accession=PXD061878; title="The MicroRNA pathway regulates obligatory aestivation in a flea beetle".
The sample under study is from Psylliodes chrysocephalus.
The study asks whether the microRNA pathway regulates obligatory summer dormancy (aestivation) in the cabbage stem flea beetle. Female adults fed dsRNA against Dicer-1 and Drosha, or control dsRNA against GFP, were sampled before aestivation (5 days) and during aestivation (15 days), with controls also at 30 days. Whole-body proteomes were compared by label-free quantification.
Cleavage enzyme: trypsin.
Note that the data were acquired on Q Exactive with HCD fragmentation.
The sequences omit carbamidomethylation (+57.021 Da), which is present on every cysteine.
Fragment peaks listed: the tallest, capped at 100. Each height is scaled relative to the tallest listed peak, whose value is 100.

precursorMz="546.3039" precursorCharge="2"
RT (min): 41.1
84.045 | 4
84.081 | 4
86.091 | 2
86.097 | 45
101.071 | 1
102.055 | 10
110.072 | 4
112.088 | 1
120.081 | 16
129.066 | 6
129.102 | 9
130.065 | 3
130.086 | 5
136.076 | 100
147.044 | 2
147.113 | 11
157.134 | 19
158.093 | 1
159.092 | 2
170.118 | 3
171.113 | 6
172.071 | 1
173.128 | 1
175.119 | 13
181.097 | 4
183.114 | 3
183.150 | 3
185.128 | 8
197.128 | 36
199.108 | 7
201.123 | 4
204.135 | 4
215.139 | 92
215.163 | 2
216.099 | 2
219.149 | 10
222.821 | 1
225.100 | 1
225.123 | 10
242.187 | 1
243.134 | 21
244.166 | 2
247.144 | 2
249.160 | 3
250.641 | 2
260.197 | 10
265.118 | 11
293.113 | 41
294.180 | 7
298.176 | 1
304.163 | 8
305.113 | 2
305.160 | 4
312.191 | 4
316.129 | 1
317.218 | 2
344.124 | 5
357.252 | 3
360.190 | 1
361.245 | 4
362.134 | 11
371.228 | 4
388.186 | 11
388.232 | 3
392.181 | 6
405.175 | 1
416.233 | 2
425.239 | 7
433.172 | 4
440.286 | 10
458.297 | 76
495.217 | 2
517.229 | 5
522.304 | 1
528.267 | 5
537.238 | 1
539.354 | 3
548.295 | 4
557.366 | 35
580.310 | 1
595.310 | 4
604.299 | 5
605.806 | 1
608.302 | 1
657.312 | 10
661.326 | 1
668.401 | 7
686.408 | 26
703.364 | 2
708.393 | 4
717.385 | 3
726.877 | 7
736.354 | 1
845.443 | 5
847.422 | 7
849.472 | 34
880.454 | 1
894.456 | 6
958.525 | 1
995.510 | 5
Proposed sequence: EIYEVPTLK
Match probability: 99%
Other possibilities: nothing close
Explained intensity: 73% | Source protein: Uncharacterized protein (PSYICH_LOCUS4384, A0A9P0CR35) | Residues: 504-512 | Order not fixed by the main ion series: E1-I2
Assigned peaks: 147.11: y(1); 260.20: y(2); 361.25: y(3); 458.30: y(4); 557.37: y(5); 686.41: y(6); 849.47: y(7); 425.24: y(7)++; 243.13: b(2); 129.10: y(1)-H2O; 130.09: y(1)-NH3; 242.19: y(2)-H2O; 440.29: y(4)-H2O; 539.35: y(5)-H2O; 668.40: y(6)-H2O; 416.23: y(7)-H2O++; 225.12: b(2)-H2O; 388.19: b(3)-H2O; 517.23: b(4)-H2O; 102.06: a(1); 215.14: a(2); 171.11: internal PT-CO; 181.10: internal PT-H2O; 197.13: internal VP; 199.11: internal PT; 265.12: internal YE-CO; 293.11: internal YE; 294.18: internal PTL-H2O; 298.18: internal VPT; 312.19: internal PTL; 392.18: internal YEV; 84.05: imm(E-H2O); 84.08: imm(K-NH3); 86.10: imm(L/I); 136.08: imm(Y)